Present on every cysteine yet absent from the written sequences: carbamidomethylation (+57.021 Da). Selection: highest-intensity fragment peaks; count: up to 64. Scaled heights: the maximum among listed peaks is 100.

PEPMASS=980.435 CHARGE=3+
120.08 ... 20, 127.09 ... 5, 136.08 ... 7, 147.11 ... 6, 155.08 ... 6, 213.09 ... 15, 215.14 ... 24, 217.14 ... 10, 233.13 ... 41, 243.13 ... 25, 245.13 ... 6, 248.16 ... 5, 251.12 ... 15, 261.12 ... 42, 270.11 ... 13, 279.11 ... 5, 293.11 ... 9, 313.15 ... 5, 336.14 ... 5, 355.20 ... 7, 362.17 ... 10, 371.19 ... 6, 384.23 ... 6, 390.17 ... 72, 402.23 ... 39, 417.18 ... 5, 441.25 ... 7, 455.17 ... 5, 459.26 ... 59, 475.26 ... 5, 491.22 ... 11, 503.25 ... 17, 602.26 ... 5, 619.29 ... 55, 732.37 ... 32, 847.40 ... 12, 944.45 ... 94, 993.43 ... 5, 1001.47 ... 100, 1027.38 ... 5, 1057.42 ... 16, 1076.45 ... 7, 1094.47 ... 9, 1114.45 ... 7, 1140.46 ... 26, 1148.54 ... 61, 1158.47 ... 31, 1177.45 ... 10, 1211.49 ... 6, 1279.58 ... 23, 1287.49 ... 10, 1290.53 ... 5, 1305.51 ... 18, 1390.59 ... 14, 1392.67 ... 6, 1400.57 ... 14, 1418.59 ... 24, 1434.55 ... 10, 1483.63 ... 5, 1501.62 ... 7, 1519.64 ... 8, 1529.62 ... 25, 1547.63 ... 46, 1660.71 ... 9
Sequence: LEQTDM[+15.9949]HGETPYEIMFGPDICGPGTK
Chance of being right: 99%
Molecular formula: C126H191N31O44S3
Share of listed intensity explained: 92%
Bonds covered: 17 of 25
Species: Spodoptera frugiperda
Stretches of unproven order: L1-E2, T4-E9, P11-Y12, P23-G24
Ion assignments:
* 147.11 = y1 +K
* 248.16 = y2 +T
* 402.23 = y4 +PG
* 459.26 = y5 +G
* 619.29 = y6 +C
* 732.37 = y7 +I
* 847.40 = y8 +D
* 944.45 = y9 +P
* 1001.47 = y10 +G
* 1148.54 = y11 +F
* 1279.58 = y12 +M
* 1392.67 = y13 +I
* 243.13 = b2 +LE
* 371.19 = b3 +Q
* 1057.42 = b9
* 1158.47 = b10 +T
* 1418.59 = b12 +PY
* 1547.63 = b13 +E
* 1660.71 = b14 +I
* 384.23 = y4-H2O
* 441.25 = y5-H2O
* 602.26 = y6-NH3
* 993.43 = b9-CH4SO
* 1094.47 = b10-CH4SO
* 1140.46 = b10-H2O
* 1400.57 = b12-H2O
* 1483.63 = b13-CH4SO
* 1529.62 = b13-H2O
* 215.14 = a2
* 1390.59 = a12
* 1519.64 = a13
* 127.09 = int GP-CO
* 155.08 = int GP
* 213.09 = int PD
* 217.14 = int IM-CO
* 233.13 = int PY-CO
* 245.13 = int IM
* 251.12 = int MF-CO
* 261.12 = int PY
* 270.11 = int GPD
* 279.11 = int MF
* 293.11 = int YE
* 313.15 = int GPGT
* 336.14 = int MFG
* 362.17 = int TPY
* 390.17 = int PYE
* 417.18 = int FGPD
* 491.22 = int ETPY
* 503.25 = int PYEI
* 120.08 = Imm-F
* 136.08 = Imm-Y

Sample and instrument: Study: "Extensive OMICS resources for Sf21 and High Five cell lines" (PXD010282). Species in the dataset: Spodoptera frugiperda and Trichoplusia ni. Experimental condition: strain: Sf21; material: cells; extract: tryptic peptides, high pH reversed-phase prefractionated; method: MaxQuant Andromeda peak list, HCD FTMS. The digest was prepared with trypsin. The peak lists were processed by MaxQuant, which moves fragments of known charge to their 1+ m/z.